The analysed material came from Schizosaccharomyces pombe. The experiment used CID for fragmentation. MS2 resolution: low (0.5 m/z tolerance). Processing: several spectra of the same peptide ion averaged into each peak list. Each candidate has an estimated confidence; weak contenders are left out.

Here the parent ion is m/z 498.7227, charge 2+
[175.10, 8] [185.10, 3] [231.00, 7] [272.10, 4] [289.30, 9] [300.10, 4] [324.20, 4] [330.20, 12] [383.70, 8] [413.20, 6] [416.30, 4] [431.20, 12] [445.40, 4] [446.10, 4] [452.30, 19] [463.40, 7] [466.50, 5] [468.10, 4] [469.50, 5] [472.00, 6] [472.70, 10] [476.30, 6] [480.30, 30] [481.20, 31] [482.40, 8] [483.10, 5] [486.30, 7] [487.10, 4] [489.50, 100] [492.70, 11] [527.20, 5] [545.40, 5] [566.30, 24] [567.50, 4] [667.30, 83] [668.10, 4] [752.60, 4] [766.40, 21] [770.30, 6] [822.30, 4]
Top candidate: DDVTNYNR
Confidence: secure
PTMs: none; Elemental formula: C40H61N13O17; Explained intensity: 64%; Bonds covered: 6 of 7; Protein match: Exocyst complex component exo70 (exo70, Q10339); Residues: 53-60; Organism: Schizosaccharomyces pombe
Ions assigned:
| m/z | ion |
|---|---|
| 175.10 | y1 |
| 231.00 | b2 |
| 272.10 | y2-NH3 |
| 289.30 | y2 |
| 330.20 | b3 |
| 383.70 | y6++ |
| 413.20 | b4-H2O |
| 431.20 | b4 |
| 452.30 | y3 |
| 489.50 | p-H2O++ |
| 527.20 | b5-H2O |
| 566.30 | y4 |
| 667.30 | y5 |
| 766.40 | y6 |
| 822.30 | b7 |